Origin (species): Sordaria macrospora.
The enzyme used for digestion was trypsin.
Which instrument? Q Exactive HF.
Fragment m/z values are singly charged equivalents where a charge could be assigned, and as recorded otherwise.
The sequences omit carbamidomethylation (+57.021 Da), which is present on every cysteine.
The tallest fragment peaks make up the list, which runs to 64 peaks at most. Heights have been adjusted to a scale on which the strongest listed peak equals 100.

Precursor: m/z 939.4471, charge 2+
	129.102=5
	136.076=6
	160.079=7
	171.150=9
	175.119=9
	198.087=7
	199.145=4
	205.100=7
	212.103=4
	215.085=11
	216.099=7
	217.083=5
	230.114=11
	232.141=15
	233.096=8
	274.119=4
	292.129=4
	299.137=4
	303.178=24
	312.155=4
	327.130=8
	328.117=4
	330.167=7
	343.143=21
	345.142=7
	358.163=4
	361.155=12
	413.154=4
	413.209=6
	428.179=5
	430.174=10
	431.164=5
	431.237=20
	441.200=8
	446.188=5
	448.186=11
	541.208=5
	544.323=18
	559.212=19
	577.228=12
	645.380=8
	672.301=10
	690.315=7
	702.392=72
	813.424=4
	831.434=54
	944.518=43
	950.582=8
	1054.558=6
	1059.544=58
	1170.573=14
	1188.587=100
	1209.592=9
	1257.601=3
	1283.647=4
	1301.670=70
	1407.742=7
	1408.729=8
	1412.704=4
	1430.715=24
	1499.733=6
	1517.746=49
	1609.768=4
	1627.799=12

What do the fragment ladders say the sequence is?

The precursor m/z of 939.4471 at charge 2+ translates to a neutral mass of 1876.880 Da.

y ladder, read from the C-terminal end, beginning with water plus a proton (19.018):
y1 175.119: +156.101 = R
y2 232.141: +57.022 = G
y3 303.178: +71.037 = A
y4 431.237: +128.059 = Q
y5 544.323: +113.086 = L/I
y7 702.392: +158.069 = maybe A + S, or G + T; order not shown
y8 831.434: +129.042 = E
y9 944.518: +113.084 = L/I
y10 1059.544: +115.026 = D
y11 1188.587: +129.043 = E
y12 1301.670: +113.083 = L/I
y13 1430.715: +129.045 = E
y14 1517.746: +87.031 = S
Step from the final y ion to the whole peptide (MH+): 360.14 = an unread stretch

For the b series, read from the N-terminus and start from a proton (1.007):
b2 233.096: +232.089 = maybe M + T; order not shown
b3 361.155: +128.059 = Q
b4 448.186: +87.031 = S
b5 577.228: +129.042 = E
b6 690.315: +113.087 = L/I

These steps get as far as <gap 232.089>QSELEDLE<gap 158.069>LQAGR, leaving the gaps open. Read L as L or I.

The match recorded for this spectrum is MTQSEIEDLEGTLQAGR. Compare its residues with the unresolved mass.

232.089 Da is MT, whose residues add up to 232.088.
158.069 Da is GT, whose residues add up to 158.069.
Peptide mass: 1876.884 Da (calculated).

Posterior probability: 99%
Peak labels:
- y1, 175.12
- QS-H2O internal, 198.09
- a2, 205.10
- TQ-H2O internal, 212.10
- b2-H2O, 215.09
- QS internal, 216.10
- SE internal, 217.08
- TQ internal, 230.11
- y2, 232.14
- b2, 233.10
- y3, 303.18
- SEI-H2O internal, 312.16
- QSE-H2O internal, 327.13
- SEI internal, 330.17
- b3-H2O, 343.14
- QSE internal, 345.14
- IED internal, 358.16
- b3, 361.16
- b4-H2O, 430.17
- b4-NH3, 431.16
- y4, 431.24
- TQSE internal, 446.19
- b4, 448.19
- y5, 544.32
- b5, 577.23
- b6-H2O, 672.30
- b6, 690.32
- y7, 702.39
- y8-H2O, 813.42
- y8, 831.43
- y9, 944.52
- y10, 1059.54
- y11-H2O, 1170.57
- y11, 1188.59
- y12, 1301.67
- y13-H2O, 1412.70
- y13, 1430.72
- y14-H2O, 1499.73
- y14, 1517.75
- y15-H2O, 1627.80